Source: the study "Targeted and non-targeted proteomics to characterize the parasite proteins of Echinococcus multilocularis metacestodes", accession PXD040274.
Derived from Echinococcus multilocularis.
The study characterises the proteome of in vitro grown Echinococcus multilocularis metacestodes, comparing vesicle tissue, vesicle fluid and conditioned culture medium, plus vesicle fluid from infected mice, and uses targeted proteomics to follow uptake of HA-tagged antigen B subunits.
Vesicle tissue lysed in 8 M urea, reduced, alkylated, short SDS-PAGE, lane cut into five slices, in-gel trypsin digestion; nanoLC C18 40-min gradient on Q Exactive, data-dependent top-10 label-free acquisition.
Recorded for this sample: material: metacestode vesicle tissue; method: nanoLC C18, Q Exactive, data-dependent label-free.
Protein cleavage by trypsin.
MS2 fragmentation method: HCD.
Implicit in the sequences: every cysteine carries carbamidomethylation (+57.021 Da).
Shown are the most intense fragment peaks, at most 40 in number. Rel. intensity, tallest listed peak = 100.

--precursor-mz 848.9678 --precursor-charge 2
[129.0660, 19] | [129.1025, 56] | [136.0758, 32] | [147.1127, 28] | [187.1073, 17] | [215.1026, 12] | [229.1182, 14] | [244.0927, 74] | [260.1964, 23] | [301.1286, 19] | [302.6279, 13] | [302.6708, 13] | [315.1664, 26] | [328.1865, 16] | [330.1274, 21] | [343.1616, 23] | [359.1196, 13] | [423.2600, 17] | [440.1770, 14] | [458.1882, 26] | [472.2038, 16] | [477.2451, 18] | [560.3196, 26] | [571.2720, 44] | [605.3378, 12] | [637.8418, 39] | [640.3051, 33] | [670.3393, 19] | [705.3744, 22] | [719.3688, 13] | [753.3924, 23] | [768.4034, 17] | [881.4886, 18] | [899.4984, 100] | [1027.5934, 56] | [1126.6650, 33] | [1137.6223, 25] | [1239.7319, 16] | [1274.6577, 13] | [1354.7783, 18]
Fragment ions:
147.11: y1
260.20: y2
423.26: y3
560.32: y4
899.50: y7
1027.59: y8
1126.67: y9
1354.78: y11
129.07: b2
244.09: b3
343.16: b4
458.19: b5
571.27: b6
670.34: b7
1137.62: b11
637.84: b12^2
719.37: b13^2
129.10: y1-H2O
881.49: y7-H2O
440.18: b5-H2O
315.17: a4
187.11: internal DV-CO
215.10: internal DV
229.12: internal DL
301.13: internal HY
328.19: internal VDL
330.13: internal DVD
477.25: internal PIEH
640.31: internal PIEHY
753.39: internal PIEHYI
136.08: imm Y
Peptide call: GADVDLVKPIEHYIK
Assignment confidence: very high
Other contenders: nothing close
Mods: none | Formula: C78H125N19O23 | Theoretical neutral mass: 1695.9196 Da | Mass error: +0.9 ppm | Explained intensity: 87% | Measured neutral mass: 1695.921 Da | Order not shown by the fragments: G1-A2, P9-E11